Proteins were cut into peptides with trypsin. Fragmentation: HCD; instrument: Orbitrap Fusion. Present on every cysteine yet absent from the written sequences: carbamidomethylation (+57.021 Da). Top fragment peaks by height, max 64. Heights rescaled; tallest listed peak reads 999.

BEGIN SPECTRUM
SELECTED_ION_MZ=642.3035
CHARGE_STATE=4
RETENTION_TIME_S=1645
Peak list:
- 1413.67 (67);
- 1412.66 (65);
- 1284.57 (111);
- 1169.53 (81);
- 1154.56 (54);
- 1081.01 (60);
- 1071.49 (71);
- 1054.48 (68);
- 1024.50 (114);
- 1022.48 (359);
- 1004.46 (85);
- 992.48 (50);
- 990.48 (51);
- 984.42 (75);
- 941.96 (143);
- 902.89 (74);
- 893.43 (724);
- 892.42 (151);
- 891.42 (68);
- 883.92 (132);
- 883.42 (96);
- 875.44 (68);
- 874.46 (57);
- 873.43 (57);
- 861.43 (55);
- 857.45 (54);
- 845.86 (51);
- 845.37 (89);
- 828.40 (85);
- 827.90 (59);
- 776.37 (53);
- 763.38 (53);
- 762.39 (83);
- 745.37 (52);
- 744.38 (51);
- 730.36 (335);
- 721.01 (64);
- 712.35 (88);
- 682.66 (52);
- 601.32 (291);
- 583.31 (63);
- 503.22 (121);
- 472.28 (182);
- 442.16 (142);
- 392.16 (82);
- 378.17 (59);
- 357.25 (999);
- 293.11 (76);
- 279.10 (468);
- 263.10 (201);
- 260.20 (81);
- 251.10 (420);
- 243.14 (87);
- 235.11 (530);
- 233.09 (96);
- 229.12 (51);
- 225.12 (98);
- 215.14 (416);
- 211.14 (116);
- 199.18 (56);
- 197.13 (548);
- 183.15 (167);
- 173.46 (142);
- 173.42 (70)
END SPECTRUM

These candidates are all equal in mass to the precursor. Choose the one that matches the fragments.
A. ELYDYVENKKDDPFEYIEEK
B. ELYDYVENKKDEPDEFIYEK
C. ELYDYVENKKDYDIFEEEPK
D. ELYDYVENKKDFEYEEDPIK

Chosen: D (ELYDYVENKKDFEYEEDPIK).

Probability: 0.99
Fragment matches: y2 260.20; y3 357.25; y4 472.28; y5 601.32; y6 730.36; y7 893.43; y8 1022.48; y9 1169.53; y10 1284.57; y11 1412.66; y13 2+ 827.90; y14 2+ 892.42; y15 2+ 941.96; y16 3+ 682.66; y17 2+ 1081.01; y17 3+ 721.01; b2 243.14; b9 1154.56; y5-H2O 583.31; y6-H2O 712.35; y8-H2O 1004.46; y14-H2O 2+ 883.42; y14-NH3 2+ 883.92; b2-H2O 225.12; b4-H2O 503.22; a2 215.14; PI-CO internal 183.15; PI internal 211.14; VE internal 229.12; DF-CO internal 235.11; YD-CO internal 251.10; DF internal 263.10; YD internal 279.10; EY internal 293.11; DYV internal 378.17; YDY internal 442.16; y13 2+ 13C 828.40; y11 13C 1413.67